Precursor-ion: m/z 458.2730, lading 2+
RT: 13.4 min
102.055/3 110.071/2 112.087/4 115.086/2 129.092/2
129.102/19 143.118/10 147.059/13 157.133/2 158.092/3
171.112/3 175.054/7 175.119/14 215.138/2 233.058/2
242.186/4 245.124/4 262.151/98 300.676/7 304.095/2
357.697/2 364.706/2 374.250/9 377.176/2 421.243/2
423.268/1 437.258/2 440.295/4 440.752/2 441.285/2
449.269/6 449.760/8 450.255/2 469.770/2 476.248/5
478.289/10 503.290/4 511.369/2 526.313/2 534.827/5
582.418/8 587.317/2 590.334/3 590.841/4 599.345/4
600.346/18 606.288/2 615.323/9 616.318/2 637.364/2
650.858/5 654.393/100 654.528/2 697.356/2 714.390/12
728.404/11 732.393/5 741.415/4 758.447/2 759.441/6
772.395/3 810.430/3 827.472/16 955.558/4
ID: GLIRVDSR (prob. 99%)
Molecular formula: C38H70N14O12 | Mass error: +1.8 ppm | Backbone bonds with an ion: 5 of 7 | Source protein: exo-alpha-sialidase (Amuc_1547, B2ULI1) | Taxon: Akkermansia muciniphila
Fragment assignments: immonium R-NH3 at 112.087, a2 at 143.118, y1-NH3 at 158.092, b2 at 171.112, y1 at 175.119, y2-NH3 at 245.124, y2 at 262.151, y6-NH3++ at 364.706, y3 at 377.176, y7-NH3++ at 421.243, b4-NH3 at 423.268, b4 at 440.295, precursor-H2O++ at 449.269, precursor-NH3++ at 449.760, y4 at 476.248, y5-NH3 at 615.323, b6-NH3 at 637.364, b6 at 654.393, y6-NH3 at 728.404, b7 at 741.415
Likely interfering peptide: ACEIKLNPEAKR, charge 3, m/z 457.92; its peaks: b2 at 175.054, b3 at 304.095, y3 at 374.250, y4 at 503.290, y5 at 600.346, y6 at 714.390, b7 at 772.395, y7 at 827.472

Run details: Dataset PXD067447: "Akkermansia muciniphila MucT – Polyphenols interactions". Sample: Akkermansia muciniphila ATCC BAA-835. For digestion, trypsin was used. The peptide ions were fragmented by HCD; the mass spectrometer was Orbitrap Exploris 480.